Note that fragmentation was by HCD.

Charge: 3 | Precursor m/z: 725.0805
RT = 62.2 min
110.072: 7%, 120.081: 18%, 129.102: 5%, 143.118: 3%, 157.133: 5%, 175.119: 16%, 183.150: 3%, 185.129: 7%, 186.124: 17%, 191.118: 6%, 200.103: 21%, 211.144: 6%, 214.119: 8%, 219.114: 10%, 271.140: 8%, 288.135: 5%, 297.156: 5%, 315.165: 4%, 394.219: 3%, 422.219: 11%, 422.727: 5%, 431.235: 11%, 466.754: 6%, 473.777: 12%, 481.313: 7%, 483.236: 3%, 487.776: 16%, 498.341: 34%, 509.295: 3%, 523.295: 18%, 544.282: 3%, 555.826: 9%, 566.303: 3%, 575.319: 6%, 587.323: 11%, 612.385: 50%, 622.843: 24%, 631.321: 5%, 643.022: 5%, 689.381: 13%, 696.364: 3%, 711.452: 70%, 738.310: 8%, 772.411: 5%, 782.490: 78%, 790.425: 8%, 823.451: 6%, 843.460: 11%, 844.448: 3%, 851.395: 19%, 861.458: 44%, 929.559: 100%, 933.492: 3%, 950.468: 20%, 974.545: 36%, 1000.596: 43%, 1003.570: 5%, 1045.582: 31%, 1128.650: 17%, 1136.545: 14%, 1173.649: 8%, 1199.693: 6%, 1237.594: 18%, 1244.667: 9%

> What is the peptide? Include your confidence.
GINHPGITALAQAFAVNPLLR, 0.99

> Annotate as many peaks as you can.
110.072 = H immonium; 120.081 = F immonium; 143.118 = a2; 157.133 = int(AL-CO); 175.119 = y1; 183.150 = int(PL-CO); 185.129 = int(AL); 186.124 = int(VN-CO); 191.118 = int(AF-CO); 200.103 = int(AQ); 211.144 = int(PL); 214.119 = int(VN); 219.114 = int(AF); 271.140 = int(AQA); 394.219 = a4; 422.219 = b4; 431.235 = b9²⁺; 481.313 = y4-NH3; 487.776 = b10²⁺; 498.341 = y4; 523.295 = b11²⁺; 587.323 = b12²⁺; 612.385 = y5; 622.843 = b13²⁺; 689.381 = b7; 711.452 = y6; 772.411 = b8-H2O; 782.490 = y7; 790.425 = b8; 861.458 = b9; 929.559 = y8; 974.545 = b10; 1000.596 = y9; 1045.582 = b11; 1128.650 = y10; 1173.649 = b12; 1199.693 = y11; 1244.667 = b13

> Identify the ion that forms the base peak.
For m/z 929.559, the assignment is y8: the last 8 residues (FAVNPLLR), charge 1+.

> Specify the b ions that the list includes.
b4, b7, b8, b9, b10, b11, b12 and b13.

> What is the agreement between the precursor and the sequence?
Theory gives m/z 725.0795; the error is then +1.3 ppm.

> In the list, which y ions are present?
y1, y4, y5, y6, y7, y8, y9, y10 and y11.